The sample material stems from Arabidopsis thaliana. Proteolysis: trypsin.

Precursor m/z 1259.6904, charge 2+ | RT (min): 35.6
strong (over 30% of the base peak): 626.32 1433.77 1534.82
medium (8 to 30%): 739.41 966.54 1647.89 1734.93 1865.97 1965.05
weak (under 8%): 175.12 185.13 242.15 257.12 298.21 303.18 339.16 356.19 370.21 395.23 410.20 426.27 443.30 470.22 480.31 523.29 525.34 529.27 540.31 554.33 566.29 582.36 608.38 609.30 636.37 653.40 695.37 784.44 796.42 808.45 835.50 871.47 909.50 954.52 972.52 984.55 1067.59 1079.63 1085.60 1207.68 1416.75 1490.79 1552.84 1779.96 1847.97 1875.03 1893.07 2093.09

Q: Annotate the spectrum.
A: 175.12 y1 +R, 303.18 y2 +Q, 529.27 y4 +PE, 626.32 y5 +P, 739.41 y6 +L, 966.54 y8 +NL, 1079.63 y9 +I, 1207.68 y10 +Q, 1433.77 y12 +PE, 1534.82 y13 +T, 1647.89 y14 +L, 1734.93 y15 +S, 1865.97 y16 +M, 1965.05 y17 +V, 2093.09 y18 +Q, 185.13 b2 +AL, 298.21 b3 +L, 426.27 b4 +Q, 554.33 b5 +Q, 653.40 b6 +V, 784.44 b7 +M, 871.47 b8 +S, 984.55 b9 +L, 1085.60 b10 +T, 1552.84 b14, 1779.96 b16 +NL, 609.30 y5-NH3, 1416.75 y12-NH3, 1847.97 y16-H2O, 636.37 b6-NH3, 1067.59 b10-H2O, 1875.03 b17-H2O, 242.15 LQ internal, 257.12 QQ internal, 356.19 QQV internal, 370.21 LQQ internal, 695.37 PEQINL internal

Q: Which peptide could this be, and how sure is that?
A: ALLQQVMSLTPEQINLLPPEQR (prob. 99%)

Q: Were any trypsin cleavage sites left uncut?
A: It has none.